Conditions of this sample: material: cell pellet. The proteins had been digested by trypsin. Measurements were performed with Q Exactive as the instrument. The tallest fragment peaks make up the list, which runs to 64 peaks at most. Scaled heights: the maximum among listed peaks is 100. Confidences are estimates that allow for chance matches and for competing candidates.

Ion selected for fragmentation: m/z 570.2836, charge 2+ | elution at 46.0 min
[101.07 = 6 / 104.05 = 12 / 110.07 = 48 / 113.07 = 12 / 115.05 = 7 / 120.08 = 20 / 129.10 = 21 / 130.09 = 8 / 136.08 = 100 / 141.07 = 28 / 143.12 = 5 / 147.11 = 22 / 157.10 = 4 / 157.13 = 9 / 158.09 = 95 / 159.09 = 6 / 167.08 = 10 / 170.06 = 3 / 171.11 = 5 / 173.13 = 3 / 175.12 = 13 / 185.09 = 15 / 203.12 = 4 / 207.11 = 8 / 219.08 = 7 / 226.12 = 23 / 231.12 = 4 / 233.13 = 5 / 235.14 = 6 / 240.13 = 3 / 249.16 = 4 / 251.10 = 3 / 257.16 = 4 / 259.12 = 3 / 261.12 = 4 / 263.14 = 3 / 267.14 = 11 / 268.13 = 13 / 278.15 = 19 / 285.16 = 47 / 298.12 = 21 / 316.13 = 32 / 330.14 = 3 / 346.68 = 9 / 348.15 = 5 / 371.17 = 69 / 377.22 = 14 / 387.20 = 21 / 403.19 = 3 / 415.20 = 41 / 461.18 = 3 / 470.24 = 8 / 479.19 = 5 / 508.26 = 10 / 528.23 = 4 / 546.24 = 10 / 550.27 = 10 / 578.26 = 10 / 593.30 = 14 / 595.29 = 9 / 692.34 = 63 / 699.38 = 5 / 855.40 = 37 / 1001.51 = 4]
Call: NAVYPSMVMK
Estimated probability: 99%
Calculated monoisotopic mass: 1138.5515 Da | Backbone bonds with an ion: 7 of 9 | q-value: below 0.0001 | Protein match: Ig-like domain-containing protein (HMPREF9195_01375, A0AA87TGB8) | Order taken from the database: N1-V3
Peak assignments: 104.05 immonium M; 129.10 y1-H2O; 130.09 y1-NH3; 136.08 immonium Y; 143.12 int(AV-CO); 147.11 y1; 157.10 int(PS-CO); 158.09 a2; 167.08 int(PS-H2O); 171.11 int(AV); 185.09 int(PS); 203.12 int(MV-CO); 219.08 int(SM); 231.12 int(MV); 235.14 int(VY-CO); 257.16 a3; 261.12 y2-NH3; 263.14 int(VY); 267.14 b3-H2O; 268.13 b3-NH3; 278.15 y2; 285.16 b3; 298.12 int(PSM-H2O); 316.13 int(PSM); 330.14 int(YPS-H2O); 346.68 y6++; 348.15 int(YPS); 377.22 y3; 415.20 int(PSMV); 479.19 int(YPSM); 508.26 y4; 546.24 int(PSMVM); 578.26 y5-NH3; 595.29 y5; 692.34 y6; 855.40 y7